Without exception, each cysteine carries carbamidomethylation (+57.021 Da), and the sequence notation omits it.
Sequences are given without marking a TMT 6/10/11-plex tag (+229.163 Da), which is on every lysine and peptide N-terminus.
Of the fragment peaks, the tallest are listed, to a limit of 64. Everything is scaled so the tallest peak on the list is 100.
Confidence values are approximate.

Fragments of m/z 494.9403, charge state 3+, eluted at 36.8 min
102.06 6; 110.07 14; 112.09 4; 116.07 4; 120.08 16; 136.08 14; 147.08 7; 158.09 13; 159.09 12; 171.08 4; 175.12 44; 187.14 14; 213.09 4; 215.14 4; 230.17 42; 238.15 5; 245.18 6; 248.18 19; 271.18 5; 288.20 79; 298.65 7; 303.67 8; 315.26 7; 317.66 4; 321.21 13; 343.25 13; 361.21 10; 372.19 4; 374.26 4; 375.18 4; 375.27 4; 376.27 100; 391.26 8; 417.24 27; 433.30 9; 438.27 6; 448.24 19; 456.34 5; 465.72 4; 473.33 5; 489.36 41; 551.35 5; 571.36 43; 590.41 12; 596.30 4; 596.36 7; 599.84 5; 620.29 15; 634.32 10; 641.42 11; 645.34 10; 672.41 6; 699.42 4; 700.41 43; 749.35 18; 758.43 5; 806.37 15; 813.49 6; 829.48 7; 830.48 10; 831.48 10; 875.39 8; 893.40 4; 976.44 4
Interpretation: MSWDGSTLK [99%]
Modifications: only the fixed ones
Precursor mass error: +2.5 ppm
Bonds covered: 8 of 8
Protein match: Dissimilatory-type sulfite reductase subunit alpha (dsrA, A0A6P1ZMT0)
Location: 289-297
Species: Oceanidesulfovibrio marinus
Neutral mass: 1481.799 Da
Termini: one end was not made by the enzyme
Order taken from the database: none
Annotation:
376.27	y1
230.17	whole tag
489.36	y2
448.24	b2
749.35	b4
806.37	b5
590.41	y3
159.09	immonium W
361.21	b1
634.32	b3
831.48	y6-18
875.39	b6-18
245.18	y2^2
893.40	b6
976.44	b7-18

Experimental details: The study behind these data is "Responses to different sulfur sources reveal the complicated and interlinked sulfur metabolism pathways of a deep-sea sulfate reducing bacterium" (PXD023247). The sample under study is from Oceanidesulfovibrio marinus. Sample conditions: run type: fraction series; strain: CS1; material: cells. The proteins had been digested by trypsin. Recorded with HCD fragmentation (instrument: Q Exactive Plus).